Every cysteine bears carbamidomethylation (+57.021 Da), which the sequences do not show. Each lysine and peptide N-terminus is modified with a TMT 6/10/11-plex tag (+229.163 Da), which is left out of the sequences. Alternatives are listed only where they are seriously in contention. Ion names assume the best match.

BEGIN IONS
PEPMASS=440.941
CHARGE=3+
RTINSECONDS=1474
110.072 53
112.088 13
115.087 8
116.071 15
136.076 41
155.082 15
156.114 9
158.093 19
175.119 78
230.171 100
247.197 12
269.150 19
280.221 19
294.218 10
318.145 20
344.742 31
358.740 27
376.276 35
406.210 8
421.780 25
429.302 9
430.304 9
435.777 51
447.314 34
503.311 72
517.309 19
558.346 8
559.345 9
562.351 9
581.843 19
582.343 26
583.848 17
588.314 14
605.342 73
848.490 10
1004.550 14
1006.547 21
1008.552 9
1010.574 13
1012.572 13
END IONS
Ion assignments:
immonium R-NH3: 112.088
immonium Y: 136.076
y1-NH3: 158.093
y1: 175.119
cleaved tag: 230.171
b1^2+: 294.218
PGY internal: 318.145
b2^2+: 358.740
b4^2+: 435.777
b5^2+: 517.309
y5-NH3: 588.314
y5: 605.342
Putative peptide: KEPGYIR
Certainty: secure
Other contenders: none found
Chemical formula: C55[13C]8H103N13[15N]2O15
Bond coverage: 5 of 6
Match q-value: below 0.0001
Protein's organism: Mus musculus
Residues whose order the peaks leave open: P3-G4

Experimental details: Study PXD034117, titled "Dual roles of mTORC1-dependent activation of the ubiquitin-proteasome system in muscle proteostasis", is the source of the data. The sample was taken from Mus musculus. Experimental condition: material: skeletal muscle. Protein cleavage by trypsin. The data come from Q Exactive HF.